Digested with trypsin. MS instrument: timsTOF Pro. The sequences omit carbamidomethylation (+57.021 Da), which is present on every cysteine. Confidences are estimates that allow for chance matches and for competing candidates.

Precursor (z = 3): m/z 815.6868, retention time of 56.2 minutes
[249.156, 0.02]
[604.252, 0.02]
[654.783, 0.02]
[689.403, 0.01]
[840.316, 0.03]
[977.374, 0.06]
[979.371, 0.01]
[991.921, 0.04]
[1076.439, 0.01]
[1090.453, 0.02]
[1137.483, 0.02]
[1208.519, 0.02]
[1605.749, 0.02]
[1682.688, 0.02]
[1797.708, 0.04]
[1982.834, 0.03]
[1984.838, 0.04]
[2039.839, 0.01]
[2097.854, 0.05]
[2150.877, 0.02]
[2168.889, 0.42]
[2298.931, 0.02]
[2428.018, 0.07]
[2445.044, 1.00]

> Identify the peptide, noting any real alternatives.
1. YIADGKDCVDAFLHCCNQMK, confident, 99%

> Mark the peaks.
a2 249.156; y10^2 654.783; y6 840.316; y7 977.374; y16^2 991.921; y18-NH3^2 1076.439; y8 1090.453; b10 1137.483; b11 1208.519; b14 1605.749; y13 1682.688; y14 1797.708; y16 1982.834; b17 2039.839; y17 2097.854; b18-NH3 2150.877; y18 2168.889; b19 2298.931; precursor 2445.044

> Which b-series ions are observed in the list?
b10, b11, b14, b17 and b19.